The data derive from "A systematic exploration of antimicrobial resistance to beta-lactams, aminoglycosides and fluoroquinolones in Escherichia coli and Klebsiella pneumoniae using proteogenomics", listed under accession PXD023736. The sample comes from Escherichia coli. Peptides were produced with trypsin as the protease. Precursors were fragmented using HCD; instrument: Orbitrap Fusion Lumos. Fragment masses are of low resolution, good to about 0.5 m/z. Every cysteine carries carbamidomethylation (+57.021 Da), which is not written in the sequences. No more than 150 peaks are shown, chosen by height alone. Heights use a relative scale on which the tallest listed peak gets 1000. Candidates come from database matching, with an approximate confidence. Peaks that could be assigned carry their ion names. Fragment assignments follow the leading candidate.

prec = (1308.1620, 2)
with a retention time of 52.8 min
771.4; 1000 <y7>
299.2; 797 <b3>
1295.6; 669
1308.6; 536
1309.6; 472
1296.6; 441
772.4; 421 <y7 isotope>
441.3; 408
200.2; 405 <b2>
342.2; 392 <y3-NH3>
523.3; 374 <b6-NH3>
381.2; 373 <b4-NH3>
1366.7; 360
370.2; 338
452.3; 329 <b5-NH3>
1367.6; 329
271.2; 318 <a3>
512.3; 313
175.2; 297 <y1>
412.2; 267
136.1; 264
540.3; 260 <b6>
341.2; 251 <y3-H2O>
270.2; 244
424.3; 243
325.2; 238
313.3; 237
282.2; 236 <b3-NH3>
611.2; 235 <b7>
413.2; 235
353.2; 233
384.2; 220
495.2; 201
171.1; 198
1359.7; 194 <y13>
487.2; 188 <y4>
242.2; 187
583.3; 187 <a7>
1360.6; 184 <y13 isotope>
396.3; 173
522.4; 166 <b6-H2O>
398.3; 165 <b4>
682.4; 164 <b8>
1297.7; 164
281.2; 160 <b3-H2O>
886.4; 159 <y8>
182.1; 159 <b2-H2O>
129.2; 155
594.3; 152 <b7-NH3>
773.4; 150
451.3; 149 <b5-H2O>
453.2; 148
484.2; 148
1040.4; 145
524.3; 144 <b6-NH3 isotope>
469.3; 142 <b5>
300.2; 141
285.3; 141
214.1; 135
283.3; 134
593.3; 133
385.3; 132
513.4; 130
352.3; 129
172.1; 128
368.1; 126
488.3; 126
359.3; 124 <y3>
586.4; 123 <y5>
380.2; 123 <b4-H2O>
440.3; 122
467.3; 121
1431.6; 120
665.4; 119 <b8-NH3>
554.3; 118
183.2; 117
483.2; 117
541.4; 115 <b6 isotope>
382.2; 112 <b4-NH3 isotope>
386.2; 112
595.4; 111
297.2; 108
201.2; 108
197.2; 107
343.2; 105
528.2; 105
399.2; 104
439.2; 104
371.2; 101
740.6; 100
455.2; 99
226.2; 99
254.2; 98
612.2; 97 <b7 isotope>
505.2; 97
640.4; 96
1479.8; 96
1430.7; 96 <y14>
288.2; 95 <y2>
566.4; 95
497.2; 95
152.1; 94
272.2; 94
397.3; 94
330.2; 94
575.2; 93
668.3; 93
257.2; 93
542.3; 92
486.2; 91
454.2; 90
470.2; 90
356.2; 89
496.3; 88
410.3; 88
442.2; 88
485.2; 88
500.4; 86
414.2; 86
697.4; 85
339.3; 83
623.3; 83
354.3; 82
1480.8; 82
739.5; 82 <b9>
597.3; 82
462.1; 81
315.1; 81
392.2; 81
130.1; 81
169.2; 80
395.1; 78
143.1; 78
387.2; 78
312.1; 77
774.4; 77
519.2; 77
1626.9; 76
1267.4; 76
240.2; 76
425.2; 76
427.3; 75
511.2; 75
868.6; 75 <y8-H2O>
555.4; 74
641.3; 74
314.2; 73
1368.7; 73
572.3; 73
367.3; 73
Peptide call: QAVVAAAAGADFIAPSAAM(+15.99)DGQVQAIR [0.99]
Mods: oxidation on M19
Theoretical neutral mass: 2614.3173 Da
Precursor mass error: -3.0 ppm
Backbone bonds with an ion: 17 of 26
Source protein: Delta-aminolevulinic acid dehydratase (hemB, P0ACB2)